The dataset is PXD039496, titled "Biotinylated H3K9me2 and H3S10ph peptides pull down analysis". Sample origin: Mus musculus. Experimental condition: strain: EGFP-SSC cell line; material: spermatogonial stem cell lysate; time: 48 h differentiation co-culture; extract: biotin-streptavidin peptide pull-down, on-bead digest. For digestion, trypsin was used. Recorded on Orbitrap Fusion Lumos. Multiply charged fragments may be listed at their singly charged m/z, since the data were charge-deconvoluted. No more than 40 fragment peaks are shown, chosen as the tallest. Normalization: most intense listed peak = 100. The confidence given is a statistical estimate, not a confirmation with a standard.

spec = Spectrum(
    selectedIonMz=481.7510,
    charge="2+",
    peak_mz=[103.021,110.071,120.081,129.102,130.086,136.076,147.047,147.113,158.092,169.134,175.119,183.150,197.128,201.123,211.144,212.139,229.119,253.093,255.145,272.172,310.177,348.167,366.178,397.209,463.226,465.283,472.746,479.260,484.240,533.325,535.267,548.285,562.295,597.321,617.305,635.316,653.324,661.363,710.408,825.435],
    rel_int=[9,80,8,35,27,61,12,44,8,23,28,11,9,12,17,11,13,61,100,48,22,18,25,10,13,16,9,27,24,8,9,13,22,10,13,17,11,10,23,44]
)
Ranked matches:
* HDLLSSYK (very high, 99%)
Modified residues: none
Chemical formula: C43H67N11O14
Monoisotopic mass: 961.4869 Da
Mass error: +0.6 ppm
Explained intensity: 61%
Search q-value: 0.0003
Species: Mus musculus
Observed mass: 961.487 Da
Peak annotations: {"immonium H": 110.071, "immonium Y": 136.076, "b2": 253.093, "y1": 147.113, "y7": 825.435, "y1-H2O": 129.102, "b4": 479.260, "y1-NH3": 130.086, "b3": 366.178, "y4": 484.240, "y6": 710.408, "y2": 310.177, "b3-H2O": 348.167, "b6-H2O": 635.316, "b5-H2O": 548.285, "internal-DL": 229.119, "internal-LS": 201.123, "b6": 653.324, "y3": 397.209, "y5": 597.321, "precursor-H2O++": 472.746}